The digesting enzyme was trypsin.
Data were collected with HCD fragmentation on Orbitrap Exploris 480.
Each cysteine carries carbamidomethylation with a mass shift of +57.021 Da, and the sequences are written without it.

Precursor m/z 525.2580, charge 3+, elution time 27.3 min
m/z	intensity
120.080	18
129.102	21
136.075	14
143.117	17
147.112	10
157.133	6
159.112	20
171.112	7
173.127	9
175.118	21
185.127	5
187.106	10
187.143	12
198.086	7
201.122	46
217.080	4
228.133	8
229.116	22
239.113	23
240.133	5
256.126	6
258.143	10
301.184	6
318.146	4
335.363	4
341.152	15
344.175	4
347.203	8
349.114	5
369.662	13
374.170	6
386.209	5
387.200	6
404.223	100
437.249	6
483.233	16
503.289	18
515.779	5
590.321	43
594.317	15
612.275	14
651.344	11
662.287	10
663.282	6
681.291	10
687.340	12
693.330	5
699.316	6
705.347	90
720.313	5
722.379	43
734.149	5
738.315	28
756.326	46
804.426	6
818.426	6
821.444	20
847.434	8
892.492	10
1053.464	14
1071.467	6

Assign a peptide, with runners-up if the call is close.
HTPFESGIDSVGTAR - 0.99

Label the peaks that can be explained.
404.223 y4, 705.347 y7, 201.122 internal-ID-CO, 756.326 b7, 590.321 y6, 738.315 b7-H2O, 239.113 b2, 229.116 internal-ID, 175.118 y1, 159.112 internal-SV-CO, 503.289 y5, 120.080 imm F, 143.117 internal-GI-CO, 483.233 b4, 341.152 b6-H2O 2+, 612.275 b5, 1053.464 b10-H2O, 369.662 b7-H2O 2+, 687.340 y7-H2O, 187.106 internal-SV, 681.291 b6-H2O, 258.143 internal-SGI, 347.203 y3, 171.112 internal-GI, 374.170 internal-PFE, 387.200 y4-NH3, 818.426 y8, 1071.467 b10, 386.209 y4-H2O, 240.133 internal-SGI-H2O, 217.080 internal-ES, 344.175 y7-H2O 2+

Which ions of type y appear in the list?
y1, y3, y4, y5, y6, y7 and y8.

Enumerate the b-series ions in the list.
b2, b4, b5, b7 and b10.